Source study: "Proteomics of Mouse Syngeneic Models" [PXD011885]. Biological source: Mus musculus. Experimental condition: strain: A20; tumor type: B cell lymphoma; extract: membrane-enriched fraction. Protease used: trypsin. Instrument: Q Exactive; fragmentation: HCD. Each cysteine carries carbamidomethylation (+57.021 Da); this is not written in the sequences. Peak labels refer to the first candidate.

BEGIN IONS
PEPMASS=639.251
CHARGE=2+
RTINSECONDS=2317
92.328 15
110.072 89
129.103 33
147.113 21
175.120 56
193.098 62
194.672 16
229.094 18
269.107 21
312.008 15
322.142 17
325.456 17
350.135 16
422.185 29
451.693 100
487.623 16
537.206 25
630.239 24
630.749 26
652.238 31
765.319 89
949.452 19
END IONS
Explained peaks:
ion	m/z
y1 +R	175.120
y3 +CS	422.185
y4 +D	537.206
y5 +D	652.238
y6 +L	765.319
y7^2+ +H	451.693
parent-18^2+	630.239
internal MH	269.107
immonium H	110.072
Suggested sequence: EDMHLDDCSR
Est. probability: 99%
Theoretical neutral mass: 1276.4812 Da
Intensity explained: 61%
Bond coverage: 6 of 9
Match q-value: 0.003
From protein: Sarcoplasmic/endoplasmic reticulum calcium ATPase 3 (Atp2a3, Q64518)
Protein positions: 574-583
Protein's organism: Mus musculus
Measured neutral mass: 1276.487 Da
Residues whose order the peaks leave open: E1-M3, C8-S9